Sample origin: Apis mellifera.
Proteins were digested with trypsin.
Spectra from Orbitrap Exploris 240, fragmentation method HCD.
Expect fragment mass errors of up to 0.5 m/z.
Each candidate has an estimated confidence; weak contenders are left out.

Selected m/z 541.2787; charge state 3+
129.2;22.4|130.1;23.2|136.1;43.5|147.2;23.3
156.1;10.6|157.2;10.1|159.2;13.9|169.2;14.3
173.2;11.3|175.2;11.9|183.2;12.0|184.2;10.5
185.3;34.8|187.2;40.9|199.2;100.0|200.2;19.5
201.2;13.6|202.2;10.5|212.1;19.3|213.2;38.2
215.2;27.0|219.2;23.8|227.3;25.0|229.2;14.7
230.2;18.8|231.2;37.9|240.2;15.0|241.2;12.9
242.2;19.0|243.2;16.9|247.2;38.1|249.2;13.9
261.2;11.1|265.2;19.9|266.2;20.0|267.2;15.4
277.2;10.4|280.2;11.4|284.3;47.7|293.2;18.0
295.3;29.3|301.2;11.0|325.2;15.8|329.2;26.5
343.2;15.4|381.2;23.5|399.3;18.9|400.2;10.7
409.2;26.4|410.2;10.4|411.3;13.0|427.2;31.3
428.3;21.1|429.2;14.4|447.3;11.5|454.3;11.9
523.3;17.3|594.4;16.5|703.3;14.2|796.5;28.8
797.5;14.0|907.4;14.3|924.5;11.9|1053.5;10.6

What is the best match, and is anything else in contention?
LIQTLEQSDFYHK (99%)

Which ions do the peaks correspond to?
[(129.2, "y1-H2O"), (130.1, "y1-NH3"), (136.1, "imm Y"), (147.2, "y1"), (199.2, "a2"), (227.3, "b2"), (266.2, "y2-H2O or y6+++"), (284.3, "y2"), (447.3, "y3"), (594.4, "y4"), (796.5, "y6"), (797.5, "y6 iso1"), (924.5, "y7"), (1053.5, "y8")]

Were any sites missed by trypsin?
Missed sites: 0.

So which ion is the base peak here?
For m/z 199.2, the assignment is a2: the first 2 residues (LI), charge 1+, minus CO.